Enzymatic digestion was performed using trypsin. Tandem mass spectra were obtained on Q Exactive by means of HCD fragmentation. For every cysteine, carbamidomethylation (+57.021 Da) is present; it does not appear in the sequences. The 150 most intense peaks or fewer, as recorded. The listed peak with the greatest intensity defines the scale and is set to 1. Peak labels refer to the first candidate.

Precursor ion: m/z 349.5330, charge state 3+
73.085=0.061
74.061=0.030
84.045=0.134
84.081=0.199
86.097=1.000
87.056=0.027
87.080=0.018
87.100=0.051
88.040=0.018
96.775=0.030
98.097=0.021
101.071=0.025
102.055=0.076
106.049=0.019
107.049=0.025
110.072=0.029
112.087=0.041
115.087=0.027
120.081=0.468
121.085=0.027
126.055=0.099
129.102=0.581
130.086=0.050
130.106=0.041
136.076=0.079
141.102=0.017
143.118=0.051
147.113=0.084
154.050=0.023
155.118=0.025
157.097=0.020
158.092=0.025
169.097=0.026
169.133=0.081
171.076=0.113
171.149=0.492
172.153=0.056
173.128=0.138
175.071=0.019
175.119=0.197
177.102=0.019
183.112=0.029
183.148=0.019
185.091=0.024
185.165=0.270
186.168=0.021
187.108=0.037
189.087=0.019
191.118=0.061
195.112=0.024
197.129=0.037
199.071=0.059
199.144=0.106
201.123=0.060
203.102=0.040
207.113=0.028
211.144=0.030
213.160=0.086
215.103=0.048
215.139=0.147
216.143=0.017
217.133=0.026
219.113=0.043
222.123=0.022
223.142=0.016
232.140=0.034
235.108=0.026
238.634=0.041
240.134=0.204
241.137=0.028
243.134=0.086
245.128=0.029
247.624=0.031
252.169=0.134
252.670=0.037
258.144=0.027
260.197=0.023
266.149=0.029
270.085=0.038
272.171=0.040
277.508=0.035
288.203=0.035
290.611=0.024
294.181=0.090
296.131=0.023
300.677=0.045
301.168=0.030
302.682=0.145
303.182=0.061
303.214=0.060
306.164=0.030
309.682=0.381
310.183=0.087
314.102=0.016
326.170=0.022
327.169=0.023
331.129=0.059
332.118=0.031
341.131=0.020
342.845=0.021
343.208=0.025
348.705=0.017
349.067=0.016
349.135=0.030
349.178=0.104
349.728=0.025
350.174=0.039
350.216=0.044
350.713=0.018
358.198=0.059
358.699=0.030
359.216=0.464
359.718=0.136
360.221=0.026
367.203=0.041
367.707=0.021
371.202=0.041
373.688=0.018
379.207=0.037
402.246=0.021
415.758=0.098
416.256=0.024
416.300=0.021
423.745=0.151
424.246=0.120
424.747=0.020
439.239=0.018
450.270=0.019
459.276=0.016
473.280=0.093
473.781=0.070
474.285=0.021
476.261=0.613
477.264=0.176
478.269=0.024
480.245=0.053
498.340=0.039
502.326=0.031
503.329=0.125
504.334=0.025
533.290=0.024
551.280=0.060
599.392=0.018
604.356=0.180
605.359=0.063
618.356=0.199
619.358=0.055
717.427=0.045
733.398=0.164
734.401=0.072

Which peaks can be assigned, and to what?
175.119: y1, 303.214: y2, 416.300: y3, 503.329: y4, 252.169: y4²⁺, 618.356: y5, 309.682: y5²⁺, 717.427: y6, 359.216: y6²⁺, 415.758: y7²⁺, 277.508: y7³⁺, 459.276: y8²⁺, 158.092: y1-NH3, 300.677: y5-H2O²⁺, 301.168: y5-NH3²⁺, 450.270: y8-H2O²⁺, 199.071: b2-H2O, 102.055: a1, 189.087: a2, 84.045: Imm-E-H2O, 84.081: Imm-K-NH3, 86.097: Imm-L/I, 88.040: Imm-D, 112.087: Imm-R-NH3, 87.100: Imm-L/I 13C, 252.670: y4²⁺ 13C, 310.183: y5²⁺ 13C, 359.718: y6²⁺ 13C, 360.221: y6²⁺ 13C2, 504.334: y4 13C, 619.358: y5 13C

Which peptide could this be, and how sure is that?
{"ESLVDSIKR": 0.99}
Probably mixed in: VVIEKPFGR, 3+, precursor 348.88. Ions: 199.144: b2, 232.140: y2, 379.207: y3, 476.261: y4, 604.356: y5, 733.398: y6